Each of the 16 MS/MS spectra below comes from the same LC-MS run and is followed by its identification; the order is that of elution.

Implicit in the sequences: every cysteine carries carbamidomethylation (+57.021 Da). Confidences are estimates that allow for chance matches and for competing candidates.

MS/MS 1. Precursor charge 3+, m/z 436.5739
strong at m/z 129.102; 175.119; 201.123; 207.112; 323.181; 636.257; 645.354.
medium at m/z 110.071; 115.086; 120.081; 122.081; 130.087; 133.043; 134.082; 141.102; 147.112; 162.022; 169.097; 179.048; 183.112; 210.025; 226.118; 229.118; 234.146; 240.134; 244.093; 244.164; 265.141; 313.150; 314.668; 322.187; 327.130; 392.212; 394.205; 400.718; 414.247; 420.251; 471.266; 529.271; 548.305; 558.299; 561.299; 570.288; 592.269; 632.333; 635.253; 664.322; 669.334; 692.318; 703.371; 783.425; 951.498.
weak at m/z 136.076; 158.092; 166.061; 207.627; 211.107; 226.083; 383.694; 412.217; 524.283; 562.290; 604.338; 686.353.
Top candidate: VEKPAPQSGPAAR [99%]
Peak annotations: 158.092: y1-NH3+, 175.119: y1+, 201.123: a2+, 207.627: y4++, 211.107: b2-H2O+, 226.118: int. GPA, 229.118: b2+, 240.134: int. PAA, 313.150: int. PQS, 383.694: y8-NH3++, 392.212: y8++, 394.205: int. PAPQ, 414.247: y4+, 471.266: y5+, 558.299: y6+, 604.338: b6-H2O+, 669.334: y7-NH3+, 686.353: y7+, 951.498: y10+

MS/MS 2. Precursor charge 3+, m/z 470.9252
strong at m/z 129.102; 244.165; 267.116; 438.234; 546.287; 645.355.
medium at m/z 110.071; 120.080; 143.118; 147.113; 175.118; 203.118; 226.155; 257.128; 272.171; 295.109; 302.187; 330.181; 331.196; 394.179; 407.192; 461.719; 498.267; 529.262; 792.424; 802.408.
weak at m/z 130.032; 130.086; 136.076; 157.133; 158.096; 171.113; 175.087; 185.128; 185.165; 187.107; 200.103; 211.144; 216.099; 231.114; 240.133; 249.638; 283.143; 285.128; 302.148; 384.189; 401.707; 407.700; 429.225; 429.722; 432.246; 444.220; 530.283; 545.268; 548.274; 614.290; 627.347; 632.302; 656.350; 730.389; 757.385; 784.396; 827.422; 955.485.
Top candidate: KDVLAEEKPEPR [90%]
Peak annotations: 175.118: y1+, 249.638: y4++, 272.171: y2+, 384.189: y3-NH3+, 498.267: y4+, 955.485: y8+
Probably co-isolated: M[Oxidation]FVNTSPK, charge 2, m/z 470.23; its peaks: 147.113: y1+, 244.165: y2+, 295.109: b2+, 331.196: y3+, 394.179: b3+, 432.246: y4+, 546.287: y5+, 645.355: y6+, 792.424: y7+

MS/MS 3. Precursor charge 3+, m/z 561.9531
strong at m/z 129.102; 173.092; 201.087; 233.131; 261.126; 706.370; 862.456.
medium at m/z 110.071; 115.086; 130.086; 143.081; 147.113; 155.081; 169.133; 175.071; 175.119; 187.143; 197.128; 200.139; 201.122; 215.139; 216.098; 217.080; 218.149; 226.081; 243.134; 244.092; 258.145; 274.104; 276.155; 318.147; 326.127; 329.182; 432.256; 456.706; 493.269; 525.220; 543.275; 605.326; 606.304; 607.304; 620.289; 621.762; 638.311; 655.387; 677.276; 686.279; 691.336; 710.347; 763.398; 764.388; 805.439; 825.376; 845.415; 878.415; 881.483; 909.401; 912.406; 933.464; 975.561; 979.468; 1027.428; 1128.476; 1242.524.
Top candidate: MGHAGAIIAGGKGTADEK [90%]
Peak annotations: 110.071: immonium H, 129.102: y1-H2O+, 130.086: y1-NH3+, 147.113: y1+, 258.145: y2-H2O+, 276.155: y2+, 326.127: b3+, 525.220: b6+, 620.289: y6+, 638.311: b7+, 933.464: y10+

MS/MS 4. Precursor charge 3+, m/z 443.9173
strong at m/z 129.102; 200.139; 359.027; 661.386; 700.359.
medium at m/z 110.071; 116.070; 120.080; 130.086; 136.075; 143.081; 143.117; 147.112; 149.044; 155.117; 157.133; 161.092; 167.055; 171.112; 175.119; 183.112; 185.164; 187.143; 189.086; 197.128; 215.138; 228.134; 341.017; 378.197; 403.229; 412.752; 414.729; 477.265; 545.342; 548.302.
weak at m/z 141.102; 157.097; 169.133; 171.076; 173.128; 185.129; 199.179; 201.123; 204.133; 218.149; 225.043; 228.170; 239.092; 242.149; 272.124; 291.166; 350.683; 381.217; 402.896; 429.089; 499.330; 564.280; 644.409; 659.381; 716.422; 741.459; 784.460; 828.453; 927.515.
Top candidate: STTLVKPAEVER [90%]
Peak annotations: 161.092: a2+, 171.076: b2-H2O+, 175.119: y1+, 189.086: b2+, 272.124: b3-H2O+, 350.683: y6++, 403.229: y3+, 414.729: y7++, 700.359: y6+, 828.453: y7+, 927.515: b9+

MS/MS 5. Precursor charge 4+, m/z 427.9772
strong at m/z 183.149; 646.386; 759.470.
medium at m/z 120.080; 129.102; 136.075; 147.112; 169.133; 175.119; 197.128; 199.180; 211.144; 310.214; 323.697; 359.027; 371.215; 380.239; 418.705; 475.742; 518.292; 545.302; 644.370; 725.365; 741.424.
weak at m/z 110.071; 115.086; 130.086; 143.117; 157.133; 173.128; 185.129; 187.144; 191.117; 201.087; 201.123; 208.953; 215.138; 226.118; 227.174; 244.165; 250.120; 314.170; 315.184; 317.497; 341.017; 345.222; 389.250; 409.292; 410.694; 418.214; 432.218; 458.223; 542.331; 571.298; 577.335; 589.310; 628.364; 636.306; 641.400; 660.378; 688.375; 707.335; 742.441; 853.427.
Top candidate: RPSFTVAPQGGHEGIR [90%]
Peak annotations: 110.071: immonium H, 120.080: immonium F, 175.119: y1+, 317.497: y9+++, 345.222: y3+, 418.214: y8-H2O++, 418.705: y8-NH3++, 475.742: y9++, 571.298: b5-H2O+, 589.310: b5+, 660.378: a6+, 688.375: b6+, 725.365: y7+, 853.427: y8+

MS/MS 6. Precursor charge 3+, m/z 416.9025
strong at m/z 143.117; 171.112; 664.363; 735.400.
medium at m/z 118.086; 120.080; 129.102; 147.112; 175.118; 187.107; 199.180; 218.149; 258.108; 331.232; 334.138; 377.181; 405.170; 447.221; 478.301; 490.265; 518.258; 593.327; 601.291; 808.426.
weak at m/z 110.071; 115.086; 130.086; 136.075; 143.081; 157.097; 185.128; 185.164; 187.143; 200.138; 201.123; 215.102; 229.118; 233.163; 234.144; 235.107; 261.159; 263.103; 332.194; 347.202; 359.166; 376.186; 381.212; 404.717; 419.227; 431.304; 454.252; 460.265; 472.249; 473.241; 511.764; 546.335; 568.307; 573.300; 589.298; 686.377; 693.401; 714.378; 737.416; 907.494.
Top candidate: LLDVDFDKKR [90%]
Peak annotations: 120.080: immonium F, 175.118: y1+, 199.180: a2+, 347.202: y5++, 404.717: y6++, 431.304: y3+, 454.252: y7++, 511.764: y8++, 546.335: y4+, 568.307: y9++, 693.401: y5+, 808.426: y6+, 907.494: y7+

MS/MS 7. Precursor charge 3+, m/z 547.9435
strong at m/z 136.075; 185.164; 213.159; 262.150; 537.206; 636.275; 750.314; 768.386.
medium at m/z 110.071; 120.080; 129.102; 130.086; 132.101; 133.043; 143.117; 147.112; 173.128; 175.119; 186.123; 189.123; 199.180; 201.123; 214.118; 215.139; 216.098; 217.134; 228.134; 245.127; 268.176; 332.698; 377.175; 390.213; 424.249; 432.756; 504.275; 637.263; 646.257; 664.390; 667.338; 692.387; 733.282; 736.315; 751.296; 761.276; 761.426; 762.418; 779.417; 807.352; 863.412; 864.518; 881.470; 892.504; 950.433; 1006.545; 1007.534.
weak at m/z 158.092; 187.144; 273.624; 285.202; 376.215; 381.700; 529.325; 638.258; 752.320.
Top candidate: KRPFYSINVCDSR [99%]
Peak annotations: 120.080: immonium F, 133.043: immonium C(cam), 136.075: immonium Y, 158.092: y1-NH3+, 173.128: int. SI-CO, 175.119: y1+, 186.123: int. NV-CO, 201.123: int. SI, 214.118: int. NV, 228.134: int. IN, 245.127: y2-NH3+, 262.150: y2+, 268.176: b2-NH3+, 285.202: b2+, 377.175: y3+, 381.700: b6-NH3++, 390.213: b6++, 529.325: b4+, 537.206: y4+, 636.275: y5+, 664.390: a5+, 692.387: b5+, 750.314: y6+, 779.417: b6+, 892.504: b7+, 950.433: y8+, 1006.545: b8+
Probably co-isolated: VLITYGGGSVK, charge 2, m/z 547.32; its peaks: 147.112: y1+, 213.159: b2+, 504.275: y6+, 667.338: y7+, 768.386: y8+, 881.470: y9+

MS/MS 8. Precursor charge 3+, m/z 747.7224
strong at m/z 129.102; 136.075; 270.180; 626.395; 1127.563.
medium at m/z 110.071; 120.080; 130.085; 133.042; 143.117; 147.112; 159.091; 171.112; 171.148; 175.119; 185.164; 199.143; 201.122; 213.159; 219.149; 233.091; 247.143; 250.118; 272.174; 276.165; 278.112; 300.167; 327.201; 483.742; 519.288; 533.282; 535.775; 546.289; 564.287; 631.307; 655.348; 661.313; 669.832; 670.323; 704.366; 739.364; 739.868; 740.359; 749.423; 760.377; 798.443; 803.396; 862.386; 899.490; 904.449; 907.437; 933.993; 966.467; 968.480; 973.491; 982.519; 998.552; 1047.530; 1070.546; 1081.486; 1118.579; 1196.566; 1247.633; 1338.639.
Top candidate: YNPPKVEGKDDVTGDPLIQR [90%]
Peak annotations: 136.075: immonium Y, 175.119: y1+, 250.118: a2+, 278.112: b2+, 626.395: y5+, 655.348: y18+++, 798.443: y7+, 899.490: y8+, 904.449: b17-H2O++, 933.993: y17++, 982.519: y18++, 998.552: y9+

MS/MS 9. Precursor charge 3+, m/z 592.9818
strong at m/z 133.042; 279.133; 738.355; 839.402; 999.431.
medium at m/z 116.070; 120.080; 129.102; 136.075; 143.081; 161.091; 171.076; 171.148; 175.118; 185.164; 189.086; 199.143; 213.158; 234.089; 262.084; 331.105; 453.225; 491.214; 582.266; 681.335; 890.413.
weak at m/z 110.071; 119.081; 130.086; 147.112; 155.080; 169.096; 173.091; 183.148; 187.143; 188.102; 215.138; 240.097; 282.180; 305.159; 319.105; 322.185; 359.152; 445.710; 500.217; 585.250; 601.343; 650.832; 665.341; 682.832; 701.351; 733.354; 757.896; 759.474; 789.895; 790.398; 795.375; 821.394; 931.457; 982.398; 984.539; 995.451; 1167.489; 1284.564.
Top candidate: VVLTGPSKDNTPM[Oxidation]FVR [85%]
Peak annotations: 120.080: immonium F, 171.148: a2+, 175.118: y1+, 199.143: b2+, 601.343: y5-CH4SO+, 650.832: y12-CH4SO++, 665.341: y5+, 682.832: y12++, 701.351: y13-CH4SO++, 733.354: y13++, 757.896: y14-CH4SO++, 789.895: y14++, 790.398: y14++ iso1, 931.457: y8-CH4SO+, 995.451: y8+

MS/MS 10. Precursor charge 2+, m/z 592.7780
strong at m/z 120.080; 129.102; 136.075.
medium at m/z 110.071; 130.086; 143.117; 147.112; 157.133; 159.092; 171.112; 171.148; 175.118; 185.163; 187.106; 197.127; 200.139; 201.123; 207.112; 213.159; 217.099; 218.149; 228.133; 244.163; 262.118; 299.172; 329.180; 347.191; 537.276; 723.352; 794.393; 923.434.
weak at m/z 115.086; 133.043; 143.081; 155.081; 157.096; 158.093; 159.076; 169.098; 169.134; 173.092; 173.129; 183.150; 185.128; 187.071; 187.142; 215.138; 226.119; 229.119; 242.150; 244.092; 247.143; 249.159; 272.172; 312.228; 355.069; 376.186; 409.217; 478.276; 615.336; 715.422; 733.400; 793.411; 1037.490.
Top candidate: FNEAWQAYR [99%]
Peak annotations: 120.080: immonium F, 136.075: immonium Y, 158.093: y1-NH3+, 159.092: immonium W, 175.118: y1+, 262.118: b2+, 409.217: y3+, 537.276: y4+, 723.352: y5+, 794.393: y6+, 923.434: y7+

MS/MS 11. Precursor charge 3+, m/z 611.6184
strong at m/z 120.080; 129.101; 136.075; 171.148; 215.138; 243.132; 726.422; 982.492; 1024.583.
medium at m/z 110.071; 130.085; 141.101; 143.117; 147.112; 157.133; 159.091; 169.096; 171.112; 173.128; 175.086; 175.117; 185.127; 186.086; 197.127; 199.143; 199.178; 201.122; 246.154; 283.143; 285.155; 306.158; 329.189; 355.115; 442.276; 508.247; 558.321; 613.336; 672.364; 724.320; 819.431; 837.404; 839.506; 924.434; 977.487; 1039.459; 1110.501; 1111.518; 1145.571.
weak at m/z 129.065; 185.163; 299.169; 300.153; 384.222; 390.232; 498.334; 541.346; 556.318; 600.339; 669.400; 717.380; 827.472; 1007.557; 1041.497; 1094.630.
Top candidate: FWCGHPAPYAEQLEK [90%]
Peak annotations: 110.071: immonium H, 120.080: immonium F, 129.101: y1-H2O+, 130.085: y1-NH3+, 136.075: immonium Y, 147.112: y1+, 159.091: immonium W, 306.158: a2+, 717.380: y6+, 977.487: y8+, 1145.571: y10+
Probably co-isolated: VVGQLGQVLGPR, charge 2, m/z 611.87; its peaks: 175.117: y1+, 199.143: b2+, 384.222: b4+, 442.276: y4+, 541.346: y5+, 669.400: y6+, 726.422: y7+, 839.506: y8+, 1024.583: y10+

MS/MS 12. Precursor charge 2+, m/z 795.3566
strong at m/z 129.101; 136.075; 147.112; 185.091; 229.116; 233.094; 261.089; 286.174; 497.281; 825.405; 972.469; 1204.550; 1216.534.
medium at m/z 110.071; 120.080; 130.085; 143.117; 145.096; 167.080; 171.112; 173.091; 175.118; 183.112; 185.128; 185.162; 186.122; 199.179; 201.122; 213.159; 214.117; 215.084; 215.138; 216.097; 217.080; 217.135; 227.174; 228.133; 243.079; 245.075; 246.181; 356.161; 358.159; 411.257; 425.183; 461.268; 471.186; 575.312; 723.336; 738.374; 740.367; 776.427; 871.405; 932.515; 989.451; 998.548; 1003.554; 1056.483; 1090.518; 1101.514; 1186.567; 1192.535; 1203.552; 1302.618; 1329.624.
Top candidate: EMLDEFSYNSQVK [90%]
Peak annotations: 120.080: immonium F, 129.101: y1-H2O+, 130.085: y1-NH3+, 136.075: immonium Y, 147.112: y1+, 201.122: int. LD-CO, 216.097: int. SQ, 217.080: int. DE-CO, 228.133: int. QV, 229.116: int. LD, 233.094: a2+, 243.079: b2-H2O+, 245.075: int. DE, 246.181: y2+, 261.089: b2+, 356.161: b3-H2O+, 358.159: int. LDE, 461.268: y4+, 471.186: b4-H2O+, 575.312: y5+, 738.374: y6+, 825.405: y7+, 972.469: y8+, 1101.514: y9+, 1216.534: y10+, 1329.624: y11+
Probably co-isolated: TALVFGQMNEPPGAR, charge 2, m/z 794.40; its peaks: 173.091: b2+, 175.118: y1+, 286.174: b3+, 497.281: y5+, 740.367: y7+, 871.405: y8+, 1056.483: y10+, 1203.552: y11+, 1302.618: y12+

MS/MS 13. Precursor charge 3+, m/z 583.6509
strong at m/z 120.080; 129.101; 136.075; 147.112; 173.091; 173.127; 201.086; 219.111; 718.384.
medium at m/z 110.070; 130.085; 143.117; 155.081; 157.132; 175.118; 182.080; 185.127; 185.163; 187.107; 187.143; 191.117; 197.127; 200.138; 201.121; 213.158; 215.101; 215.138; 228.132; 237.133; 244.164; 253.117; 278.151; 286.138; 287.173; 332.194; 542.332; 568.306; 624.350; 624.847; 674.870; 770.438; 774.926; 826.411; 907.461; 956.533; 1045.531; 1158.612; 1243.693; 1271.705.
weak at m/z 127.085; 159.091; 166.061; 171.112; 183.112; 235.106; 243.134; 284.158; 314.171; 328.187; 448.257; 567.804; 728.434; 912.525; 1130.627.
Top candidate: AELSTIARPYAQGLMK [99%]
Peak annotations: 129.101: y1-H2O+, 130.085: y1-NH3+, 136.075: immonium Y, 147.112: y1+, 173.091: a2+, 201.086: b2+, 278.151: y2+, 314.171: b3+, 448.257: y4+, 567.804: y10++, 568.306: y10++ iso1, 624.350: y11++, 624.847: y11++ iso1, 674.870: y12++, 718.384: y13++, 774.926: y14++, 907.461: y8+

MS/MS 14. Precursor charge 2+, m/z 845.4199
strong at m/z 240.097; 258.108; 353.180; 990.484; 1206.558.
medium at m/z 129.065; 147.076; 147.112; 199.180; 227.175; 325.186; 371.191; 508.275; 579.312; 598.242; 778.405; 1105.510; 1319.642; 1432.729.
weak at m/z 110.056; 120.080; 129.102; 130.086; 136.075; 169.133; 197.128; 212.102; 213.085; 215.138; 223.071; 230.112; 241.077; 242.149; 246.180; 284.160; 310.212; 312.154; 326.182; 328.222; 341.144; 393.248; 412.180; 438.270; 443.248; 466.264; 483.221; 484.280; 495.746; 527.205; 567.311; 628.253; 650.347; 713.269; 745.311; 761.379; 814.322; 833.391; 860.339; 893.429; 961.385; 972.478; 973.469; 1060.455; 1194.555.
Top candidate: EQLLTDPDQAADFVK [99%]
Peak annotations: 120.080: immonium F, 129.102: y1-H2O+, 130.086: y1-NH3+, 147.112: y1+, 197.128: int. LT-H2O, 199.180: int. LL-CO, 213.085: int. DP, 215.138: int. LT, 227.175: int. LL, 230.112: a2+, 240.097: b2-H2O+, 242.149: int. QL, 246.180: y2+, 258.108: b2+, 310.212: int. LLT-H2O, 328.222: int. LLT, 341.144: int. PDQ, 353.180: b3-H2O+, 371.191: b3+, 393.248: y3+, 412.180: int. PDQA, 443.248: int. LLTD, 466.264: b4-H2O+, 483.221: int. PDQAA, 495.746: y9++, 508.275: y4+, 567.311: b5-H2O+, 579.312: y5+, 598.242: int. PDQAAD, 650.347: y6+, 761.379: y7-NH3+, 778.405: y7+, 893.429: y8+, 972.478: y9-H2O+, 990.484: y9+, 1105.510: y10+, 1206.558: y11+, 1319.642: y12+, 1432.729: y13+

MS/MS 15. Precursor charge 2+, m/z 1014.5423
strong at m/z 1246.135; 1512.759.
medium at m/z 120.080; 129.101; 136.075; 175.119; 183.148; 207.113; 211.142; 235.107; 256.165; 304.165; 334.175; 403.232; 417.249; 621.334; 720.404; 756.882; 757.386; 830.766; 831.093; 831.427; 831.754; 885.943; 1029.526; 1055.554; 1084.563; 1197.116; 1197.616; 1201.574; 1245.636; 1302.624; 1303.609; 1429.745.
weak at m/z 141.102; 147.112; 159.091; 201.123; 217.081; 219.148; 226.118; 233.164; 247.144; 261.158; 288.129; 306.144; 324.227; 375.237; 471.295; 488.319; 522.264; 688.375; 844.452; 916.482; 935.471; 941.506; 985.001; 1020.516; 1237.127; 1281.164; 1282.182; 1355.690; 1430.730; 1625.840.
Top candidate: VGVFLPLTGDNAAGGELELR [90%]
Peak annotations: 120.080: immonium F, 129.101: a2+, 175.119: y1+, 256.165: b3+, 304.165: int. GVF, 324.227: int. LPL, 375.237: a4+, 403.232: b4+, 417.249: y3+, 471.295: int. FLPL, 756.882: y15++, 757.386: y15++ iso1, 844.452: y8+, 1029.526: y10+, 1201.574: y12+, 1302.624: y13+, 1512.759: y15+, 1625.840: y16+

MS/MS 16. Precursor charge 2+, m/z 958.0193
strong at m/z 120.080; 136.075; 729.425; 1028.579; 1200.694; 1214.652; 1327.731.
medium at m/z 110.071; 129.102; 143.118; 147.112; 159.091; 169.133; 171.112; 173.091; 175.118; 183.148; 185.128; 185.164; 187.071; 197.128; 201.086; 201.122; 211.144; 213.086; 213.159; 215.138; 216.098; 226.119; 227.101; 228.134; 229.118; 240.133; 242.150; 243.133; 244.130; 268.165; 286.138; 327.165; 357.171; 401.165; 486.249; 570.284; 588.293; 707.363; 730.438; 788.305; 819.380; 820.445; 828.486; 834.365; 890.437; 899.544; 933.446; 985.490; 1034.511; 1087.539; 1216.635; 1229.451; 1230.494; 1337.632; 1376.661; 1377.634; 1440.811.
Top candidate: SGVSGSILWEAVPVSSALR [99%]
Peak annotations: 159.091: immonium W, 175.118: y1+, 226.119: b3-H2O+, 244.130: b3+, 268.165: int. AVP, 570.284: b7-H2O+, 588.293: b7+, 729.425: y7+, 828.486: y8+, 899.544: y9+, 1028.579: y10+, 1087.539: b11+, 1214.652: y11+, 1327.731: y12+, 1440.811: y13+

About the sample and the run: The peptides come from proteins digested with trypsin. Precursors were fragmented using HCD; instrument: Orbitrap Exploris 480.